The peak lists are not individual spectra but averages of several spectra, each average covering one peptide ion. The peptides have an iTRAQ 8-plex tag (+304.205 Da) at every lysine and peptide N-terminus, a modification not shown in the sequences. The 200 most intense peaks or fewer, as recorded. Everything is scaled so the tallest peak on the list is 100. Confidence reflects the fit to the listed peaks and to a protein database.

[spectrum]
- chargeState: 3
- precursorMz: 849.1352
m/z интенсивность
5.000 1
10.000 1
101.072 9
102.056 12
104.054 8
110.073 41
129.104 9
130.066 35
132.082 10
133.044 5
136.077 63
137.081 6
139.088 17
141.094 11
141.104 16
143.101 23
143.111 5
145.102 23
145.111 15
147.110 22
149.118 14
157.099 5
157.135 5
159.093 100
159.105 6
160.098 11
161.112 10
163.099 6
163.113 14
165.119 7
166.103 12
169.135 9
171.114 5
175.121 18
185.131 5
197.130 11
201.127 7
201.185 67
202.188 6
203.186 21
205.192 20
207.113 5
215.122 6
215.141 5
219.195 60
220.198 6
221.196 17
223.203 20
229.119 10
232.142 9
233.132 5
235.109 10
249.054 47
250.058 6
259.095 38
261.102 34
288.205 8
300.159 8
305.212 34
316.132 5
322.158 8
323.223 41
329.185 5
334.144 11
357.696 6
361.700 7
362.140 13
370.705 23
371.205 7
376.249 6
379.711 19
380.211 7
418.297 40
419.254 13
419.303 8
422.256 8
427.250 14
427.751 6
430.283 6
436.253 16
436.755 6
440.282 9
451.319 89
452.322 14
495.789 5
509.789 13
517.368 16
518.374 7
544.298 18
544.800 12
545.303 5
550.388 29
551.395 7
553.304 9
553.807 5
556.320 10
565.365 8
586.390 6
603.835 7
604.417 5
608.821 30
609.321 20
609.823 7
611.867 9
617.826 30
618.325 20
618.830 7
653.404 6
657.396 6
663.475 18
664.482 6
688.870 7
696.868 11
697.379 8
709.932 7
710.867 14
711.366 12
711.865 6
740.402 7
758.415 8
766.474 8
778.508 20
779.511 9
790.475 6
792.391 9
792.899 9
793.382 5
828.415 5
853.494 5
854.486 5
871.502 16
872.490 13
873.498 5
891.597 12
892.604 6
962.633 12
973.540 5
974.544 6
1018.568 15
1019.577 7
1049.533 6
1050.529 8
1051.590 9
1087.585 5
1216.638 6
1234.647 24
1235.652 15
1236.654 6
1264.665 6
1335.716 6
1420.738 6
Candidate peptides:
1. NHTTIFSEWYALDLVK	near certain
Chemical formula: C105[13C]14H181N27[15N]2O32
Calculated mass: 2544.3838 Da
Explained intensity: 47%
Bonds covered: 15 of 15
Residues the ladder does not order: none
Marked peaks:
  159.09 W immonium
  451.32 y1
  136.08 Y immonium
  110.07 H immonium
  305.21 intact tag
  608.82 b8-H2O++
  617.83 b8++
  550.39 y2
  1234.65 b8
  370.71 b4-H2O++
  609.32 b8-H2O++ M+1
  618.33 b8++ M+1
  778.51 y4
  379.71 b4++
  663.48 y3
  544.30 b7-H2O++
  436.25 b5++
  871.50 b5
  1235.65 b8 M+1
  1018.57 b6
  710.87 b9++
  427.25 b5-H2O++
  452.32 y1 M+1
  419.25 b1
  509.79 b6++
  102.06 E immonium
  711.37 b9++ M+1
  891.60 y5
  544.80 b7-H2O++ M+1
  962.63 y6
  160.10 W immonium M+1
  556.32 b2
  779.51 y4 M+1
  553.30 b7++
  792.90 b10++ M+1
  792.39 b10++
  300.16 int. ALD
  758.42 b4
  618.83 b8++ M+2
  380.21 b4++ M+1
  609.82 b8-H2O++ M+2
  551.40 y2 M+1
  371.21 b4-H2O++ M+1
  740.40 b4-H2O
  1019.58 b6 M+1
  137.08 Y immonium M+1
  711.87 b9++ M+2
  436.76 b5++ M+1
  1216.64 b8-H2O
  1236.65 b8 M+2
  427.75 b5-H2O++ M+1
  1420.74 b9
  892.60 y5 M+1
  664.48 y3 M+1
  853.49 b5-H2O
  553.81 b7++ M+1
  545.30 b7-H2O++ M+2
  854.49 b5-H2O M+1
  1087.59 b7-H2O
  329.19 b3++

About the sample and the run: The sample comes from Escherichia coli. Fragmentation was done with HCD.